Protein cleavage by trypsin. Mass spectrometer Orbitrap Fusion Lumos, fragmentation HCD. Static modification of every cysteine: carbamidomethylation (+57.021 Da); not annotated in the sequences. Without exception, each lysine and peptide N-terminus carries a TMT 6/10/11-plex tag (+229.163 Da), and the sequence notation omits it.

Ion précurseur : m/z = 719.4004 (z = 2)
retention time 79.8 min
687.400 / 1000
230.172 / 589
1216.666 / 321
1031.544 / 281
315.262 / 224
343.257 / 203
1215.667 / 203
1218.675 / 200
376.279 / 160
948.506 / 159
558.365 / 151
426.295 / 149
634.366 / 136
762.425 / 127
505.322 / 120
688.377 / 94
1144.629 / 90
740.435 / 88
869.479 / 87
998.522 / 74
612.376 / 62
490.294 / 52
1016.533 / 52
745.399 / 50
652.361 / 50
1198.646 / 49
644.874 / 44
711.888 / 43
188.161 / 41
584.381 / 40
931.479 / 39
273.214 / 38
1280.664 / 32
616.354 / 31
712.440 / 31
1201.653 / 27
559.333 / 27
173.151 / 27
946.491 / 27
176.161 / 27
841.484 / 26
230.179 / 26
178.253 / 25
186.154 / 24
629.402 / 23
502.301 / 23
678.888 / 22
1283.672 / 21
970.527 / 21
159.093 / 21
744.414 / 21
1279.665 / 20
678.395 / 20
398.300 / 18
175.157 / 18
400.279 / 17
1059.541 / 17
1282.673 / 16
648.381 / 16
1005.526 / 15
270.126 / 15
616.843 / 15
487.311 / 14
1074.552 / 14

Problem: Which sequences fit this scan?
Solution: LM(ox)WQEEK
Estimated confidence: confident
Other contenders: -

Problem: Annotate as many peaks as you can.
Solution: y1 (376.279), y2 (505.322), y3 (634.366), y4 (762.425), y5 (948.506), b1 (343.257), b2 (490.294), y2-H2O (487.311), y3-H2O (616.354), y4-H2O (744.414), y4-NH3 (745.399), y5-NH3 (931.479), y6-CH4SO (1031.544), b2-CH4SO (426.295), b3-CH4SO (612.376), b4-CH4SO (740.435), b5-CH4SO (869.479), b6-CH4SO (998.522), a1 (315.262), a3 (648.381), precursor-CH4SO 2+ (687.400), immonium W (159.093), tag ion (230.172)